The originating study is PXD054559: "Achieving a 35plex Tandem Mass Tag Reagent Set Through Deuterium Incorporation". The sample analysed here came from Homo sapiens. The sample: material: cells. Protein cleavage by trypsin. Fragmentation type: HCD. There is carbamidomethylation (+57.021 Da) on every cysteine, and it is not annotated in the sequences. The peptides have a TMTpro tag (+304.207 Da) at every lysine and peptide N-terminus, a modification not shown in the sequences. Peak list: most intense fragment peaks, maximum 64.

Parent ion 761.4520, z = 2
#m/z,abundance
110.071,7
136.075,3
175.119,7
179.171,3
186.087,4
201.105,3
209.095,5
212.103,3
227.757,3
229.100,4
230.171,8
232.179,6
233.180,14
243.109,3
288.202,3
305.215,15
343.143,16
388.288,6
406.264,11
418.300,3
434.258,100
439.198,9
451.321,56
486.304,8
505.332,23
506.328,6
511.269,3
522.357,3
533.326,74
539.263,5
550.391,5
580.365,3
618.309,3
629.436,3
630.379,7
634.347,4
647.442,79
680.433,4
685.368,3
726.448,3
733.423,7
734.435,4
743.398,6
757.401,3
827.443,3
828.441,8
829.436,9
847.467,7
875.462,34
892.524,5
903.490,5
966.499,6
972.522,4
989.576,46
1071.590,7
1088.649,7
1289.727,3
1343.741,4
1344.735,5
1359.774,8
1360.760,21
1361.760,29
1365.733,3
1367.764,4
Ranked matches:
- EVPMNPVK: 95%
PTMs: only the fixed ones; Monoisotopic mass: 1520.8882 Da; Precursor mass error: +0.8 ppm; Protein match: Interferon regulatory factor 6 (IRF6, O14896); Location: 102-109; Order not shown by the fragments: M4-N5
Fragment annotation:
| m/z | ion |
|---|---|
| 201.105 | internal PM-CO |
| 212.103 | internal NP |
| 229.100 | internal PM |
| 305.215 | tag ion |
| 343.143 | internal PMN |
| 406.264 | a1 |
| 434.258 | b1 |
| 451.321 | y1 |
| 505.332 | a2 |
| 533.326 | b2 |
| 539.263 | internal PMNPV |
| 550.391 | y2 |
| 629.436 | y3-H2O |
| 630.379 | b3 |
| 647.442 | y3 |
| 847.467 | a5 |
| 875.462 | b5 |
| 892.524 | y5 |
| 972.522 | b6 |
| 989.576 | y6 |
| 1071.590 | b7 |
| 1088.649 | y7 |